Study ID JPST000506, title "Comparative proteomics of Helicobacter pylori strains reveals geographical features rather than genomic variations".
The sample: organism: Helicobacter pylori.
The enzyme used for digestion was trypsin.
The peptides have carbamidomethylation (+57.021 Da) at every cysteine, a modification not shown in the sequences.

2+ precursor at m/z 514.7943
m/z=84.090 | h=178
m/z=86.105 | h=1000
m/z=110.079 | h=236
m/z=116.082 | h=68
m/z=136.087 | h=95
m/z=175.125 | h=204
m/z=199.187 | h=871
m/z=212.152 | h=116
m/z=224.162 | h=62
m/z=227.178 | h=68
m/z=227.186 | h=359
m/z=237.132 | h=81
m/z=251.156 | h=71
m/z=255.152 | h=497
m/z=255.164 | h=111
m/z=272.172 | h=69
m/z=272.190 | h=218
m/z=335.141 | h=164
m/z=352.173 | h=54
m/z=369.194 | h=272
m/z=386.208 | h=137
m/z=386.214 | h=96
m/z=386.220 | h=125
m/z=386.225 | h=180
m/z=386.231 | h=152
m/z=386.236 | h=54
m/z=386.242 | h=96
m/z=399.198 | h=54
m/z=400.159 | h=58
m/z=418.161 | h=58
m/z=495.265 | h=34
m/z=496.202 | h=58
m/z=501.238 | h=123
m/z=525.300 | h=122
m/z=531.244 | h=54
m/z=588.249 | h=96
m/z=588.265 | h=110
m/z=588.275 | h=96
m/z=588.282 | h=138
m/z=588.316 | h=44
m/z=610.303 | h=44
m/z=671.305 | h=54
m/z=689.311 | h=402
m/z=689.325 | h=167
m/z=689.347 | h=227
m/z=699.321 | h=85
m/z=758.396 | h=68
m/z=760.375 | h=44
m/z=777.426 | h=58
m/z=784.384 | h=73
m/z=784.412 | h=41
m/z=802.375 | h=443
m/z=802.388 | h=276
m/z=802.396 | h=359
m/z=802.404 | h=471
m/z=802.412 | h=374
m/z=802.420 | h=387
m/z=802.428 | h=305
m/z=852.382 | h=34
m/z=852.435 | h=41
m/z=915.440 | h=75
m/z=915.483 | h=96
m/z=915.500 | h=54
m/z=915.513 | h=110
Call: IILTSDNPR (prob. 0.90)
Modifications: none
Precursor mass error: +7.6 ppm
Explained intensity: 14%
Backbone bonds with an ion: 7 of 8
Measured neutral mass: 1027.574 Da
Residues whose order the peaks leave open: P8-R9
Peak annotations:
m/z=84.090 | h=178 | assignment=?
m/z=86.105 | h=1000 | assignment=?
m/z=110.079 | h=236 | assignment=?
m/z=116.082 | h=68 | assignment=?
m/z=136.087 | h=95 | assignment=?
m/z=175.125 | h=204 | assignment=?
m/z=199.187 | h=871 | assignment=?
m/z=212.152 | h=116 | assignment=?
m/z=224.162 | h=62 | assignment=?
m/z=227.178 | h=68 | assignment=b2
m/z=227.186 | h=359 | assignment=?
m/z=237.132 | h=81 | assignment=?
m/z=251.156 | h=71 | assignment=?
m/z=255.152 | h=497 | assignment=?
m/z=255.164 | h=111 | assignment=?
m/z=272.172 | h=69 | assignment=y2
m/z=272.190 | h=218 | assignment=?
m/z=335.141 | h=164 | assignment=?
m/z=352.173 | h=54 | assignment=?
m/z=369.194 | h=272 | assignment=y3-NH3
m/z=386.208 | h=137 | assignment=?
m/z=386.214 | h=96 | assignment=y3
m/z=386.220 | h=125 | assignment=?
m/z=386.225 | h=180 | assignment=?
m/z=386.231 | h=152 | assignment=?
m/z=386.236 | h=54 | assignment=?
m/z=386.242 | h=96 | assignment=?
m/z=399.198 | h=54 | assignment=?
m/z=400.159 | h=58 | assignment=?
m/z=418.161 | h=58 | assignment=?
m/z=495.265 | h=34 | assignment=?
m/z=496.202 | h=58 | assignment=?
m/z=501.238 | h=123 | assignment=y4
m/z=525.300 | h=122 | assignment=?
m/z=531.244 | h=54 | assignment=?
m/z=588.249 | h=96 | assignment=?
m/z=588.265 | h=110 | assignment=?
m/z=588.275 | h=96 | assignment=y5
m/z=588.282 | h=138 | assignment=?
m/z=588.316 | h=44 | assignment=?
m/z=610.303 | h=44 | assignment=?
m/z=671.305 | h=54 | assignment=y6-H2O
m/z=689.311 | h=402 | assignment=?
m/z=689.325 | h=167 | assignment=y6
m/z=689.347 | h=227 | assignment=?
m/z=699.321 | h=85 | assignment=?
m/z=758.396 | h=68 | assignment=?
m/z=760.375 | h=44 | assignment=?
m/z=777.426 | h=58 | assignment=?
m/z=784.384 | h=73 | assignment=y7-H2O
m/z=784.412 | h=41 | assignment=?
m/z=802.375 | h=443 | assignment=?
m/z=802.388 | h=276 | assignment=?
m/z=802.396 | h=359 | assignment=?
m/z=802.404 | h=471 | assignment=y7
m/z=802.412 | h=374 | assignment=?
m/z=802.420 | h=387 | assignment=?
m/z=802.428 | h=305 | assignment=?
m/z=852.382 | h=34 | assignment=?
m/z=852.435 | h=41 | assignment=?
m/z=915.440 | h=75 | assignment=?
m/z=915.483 | h=96 | assignment=y8
m/z=915.500 | h=54 | assignment=?
m/z=915.513 | h=110 | assignment=?